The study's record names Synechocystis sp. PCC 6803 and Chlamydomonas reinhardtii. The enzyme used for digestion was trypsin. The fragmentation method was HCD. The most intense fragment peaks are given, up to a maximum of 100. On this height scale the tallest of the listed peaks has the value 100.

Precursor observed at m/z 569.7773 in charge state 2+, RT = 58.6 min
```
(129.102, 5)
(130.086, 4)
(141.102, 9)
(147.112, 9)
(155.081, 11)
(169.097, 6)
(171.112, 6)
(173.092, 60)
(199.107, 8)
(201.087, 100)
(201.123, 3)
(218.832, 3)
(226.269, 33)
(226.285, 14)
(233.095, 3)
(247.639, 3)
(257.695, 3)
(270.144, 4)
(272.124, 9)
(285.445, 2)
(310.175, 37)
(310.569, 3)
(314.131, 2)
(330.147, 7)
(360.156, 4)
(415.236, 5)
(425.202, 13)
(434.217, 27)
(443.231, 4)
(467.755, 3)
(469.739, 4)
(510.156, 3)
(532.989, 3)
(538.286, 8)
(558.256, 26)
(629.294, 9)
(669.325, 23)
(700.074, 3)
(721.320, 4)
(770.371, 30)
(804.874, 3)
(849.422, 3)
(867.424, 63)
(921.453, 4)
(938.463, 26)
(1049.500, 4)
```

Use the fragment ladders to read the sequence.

The precursor sits at m/z 569.7773 with charge 2+, so the neutral mass is 1137.540 Da.

Here is the y series, read from the C-terminus and starting from water plus a proton (19.018):
y1 147.112: +128.094 = K
y2 310.175: +163.063 = Y
y3 425.202: +115.027 = D
y4 538.286: +113.084 = L/I
y5 669.325: +131.039 = M
y6 770.371: +101.046 = T
y7 867.424: +97.053 = P
y8 938.463: +71.039 = A
From the final y ion to the whole peptide (MH+): 200.08 = tentatively A + E, order unknown

From the N-terminus, the b series, with one proton (1.007) as its origin:
b2 201.087: +200.080 = tentatively A + E, order unknown
b3 272.124: +71.037 = A

Reading, N- to C-terminus: [200.080]APTMLDYK (unresolved stretches are given as masses). L = Leu or Ile.

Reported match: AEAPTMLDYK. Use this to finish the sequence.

200.080: AE, 200.080 by calculation
Its calculated mass is 1137.538 Da, and the precursor gives 1137.540.

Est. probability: 99%
Labelled peaks: {"y1-H2O": 129.10, "y1-NH3": 130.09, "int. AP-CO": 141.10, "y1": 147.11, "int. AP": 169.10, "int. PT-CO": 171.11, "a2": 173.09, "int. PT": 199.11, "b2": 201.09, "int. TM": 233.10, "int. APT": 270.14, "b3": 272.12, "y2": 310.18, "int. PTM": 330.15, "int. MLD": 360.16, "y3": 425.20, "y7^2": 434.22, "int. PTML": 443.23, "y8^2": 469.74, "y4": 538.29, "int. PTMLD": 558.26, "y5": 669.33, "int. PTMLDY": 721.32, "y6": 770.37, "y7-H2O": 849.42, "y7": 867.42, "y8": 938.46, "y9-H2O": 1049.50}